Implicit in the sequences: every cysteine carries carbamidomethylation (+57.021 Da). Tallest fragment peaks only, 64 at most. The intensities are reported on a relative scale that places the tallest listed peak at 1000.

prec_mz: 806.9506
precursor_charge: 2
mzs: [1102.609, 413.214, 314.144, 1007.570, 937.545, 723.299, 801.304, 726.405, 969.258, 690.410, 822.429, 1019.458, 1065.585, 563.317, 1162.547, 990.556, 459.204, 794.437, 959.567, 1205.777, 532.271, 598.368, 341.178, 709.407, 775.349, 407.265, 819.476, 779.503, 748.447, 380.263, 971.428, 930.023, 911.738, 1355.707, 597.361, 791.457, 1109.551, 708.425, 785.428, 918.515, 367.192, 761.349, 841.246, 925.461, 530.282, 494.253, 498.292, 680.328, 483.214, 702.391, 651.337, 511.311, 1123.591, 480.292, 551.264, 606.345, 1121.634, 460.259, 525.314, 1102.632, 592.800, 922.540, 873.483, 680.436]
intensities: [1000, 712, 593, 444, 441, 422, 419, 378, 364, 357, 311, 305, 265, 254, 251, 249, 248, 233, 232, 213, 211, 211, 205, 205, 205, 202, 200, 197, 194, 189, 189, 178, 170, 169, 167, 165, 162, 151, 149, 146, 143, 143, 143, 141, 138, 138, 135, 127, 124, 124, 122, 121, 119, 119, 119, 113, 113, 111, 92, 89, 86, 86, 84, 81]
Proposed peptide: AQNVPLPVSTLVEFV (prob. 60%)
Measured neutral mass: 1611.887 Da
What each peak is: 314.144 b3 | 413.214 b4 | 606.345 y5 | 702.391 b7-H2O | 794.437 y7 | 819.476 b8 | 990.556 y9 | 1007.570 b10 | 1102.632 b11-H2O

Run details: Organism: Mus musculus. Conditions of this sample: material: sperm from caudal epididymis; time: 8 weeks old; multiplexed genotypes: Tmem232 knockout and wild type. Proteolytic enzyme: trypsin. Analysis was carried out on timsTOF Pro. Charge deconvolution was applied to those fragments whose charge was readable.